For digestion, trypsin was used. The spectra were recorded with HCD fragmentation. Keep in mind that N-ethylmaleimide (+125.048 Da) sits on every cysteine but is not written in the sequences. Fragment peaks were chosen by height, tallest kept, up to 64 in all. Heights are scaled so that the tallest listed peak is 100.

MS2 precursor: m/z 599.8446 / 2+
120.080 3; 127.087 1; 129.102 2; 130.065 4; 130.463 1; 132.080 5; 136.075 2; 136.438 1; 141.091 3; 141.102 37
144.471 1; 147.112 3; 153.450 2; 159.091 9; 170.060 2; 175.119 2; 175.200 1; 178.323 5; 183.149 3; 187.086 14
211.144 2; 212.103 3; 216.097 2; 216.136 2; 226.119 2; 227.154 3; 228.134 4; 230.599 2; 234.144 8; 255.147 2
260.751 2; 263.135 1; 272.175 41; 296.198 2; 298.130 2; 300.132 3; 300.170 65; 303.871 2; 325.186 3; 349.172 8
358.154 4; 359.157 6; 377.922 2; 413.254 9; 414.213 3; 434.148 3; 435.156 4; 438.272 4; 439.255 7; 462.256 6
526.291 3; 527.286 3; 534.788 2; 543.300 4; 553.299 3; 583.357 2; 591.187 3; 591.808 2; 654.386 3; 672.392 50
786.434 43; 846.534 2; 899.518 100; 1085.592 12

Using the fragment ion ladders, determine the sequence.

Converting the precursor at m/z 599.8446 (2+) to neutral mass gives 1197.675 Da.

y-ion ladder, read starting at the C-terminus, from H2O plus a proton (19.018):
y1 147.112: +128.094 = K
y2 234.144: +87.032 = S
y3 349.172: +115.028 = D
y4 462.256: +113.084 = L/I
y6 672.392: +210.136 = perhaps L/I + P (order unknown)
y7 786.434: +114.042 = N
y8 899.518: +113.084 = L/I
y9 1085.592: +186.074 = W
Taking the last y ion from MH+ leaves 113.09 = L/I

b-ion ladder, read starting at the N-terminus, from a single proton (1.007):
b2 300.170: +299.163 = perhaps L/I + W (order unknown)
b3 413.254: +113.084 = L/I

Together the steps give LWLN[210.136]LDSK, with each open stretch written as its mass. L stands for leucine or isoleucine, which have the same mass.

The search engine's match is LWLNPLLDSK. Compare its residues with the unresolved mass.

The gap of 210.136 is PL, calculated 210.137.
Whole peptide: calculated 1197.676 Da, measured 1197.675.

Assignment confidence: high, 99%
Fragment matches: 129.102 [y1-H2O], 147.112 [y1], 159.091 [imm W], 183.149 [internal-PL-CO], 211.144 [internal-PL], 212.103 [internal-NP], 216.136 [y2-H2O], 228.134 [internal-LN], 234.144 [y2], 272.175 [a2], 300.170 [b2], 325.186 [internal-LNP], 349.172 [y3], 413.254 [b3], 414.213 [internal-WLN], 438.272 [internal-LNPL], 439.255 [internal-PLLD], 462.256 [y4], 534.788 [y9-NH3²⁺], 543.300 [y9²⁺], 654.386 [y6-H2O], 672.392 [y6], 786.434 [y7], 899.518 [y8], 1085.592 [y9]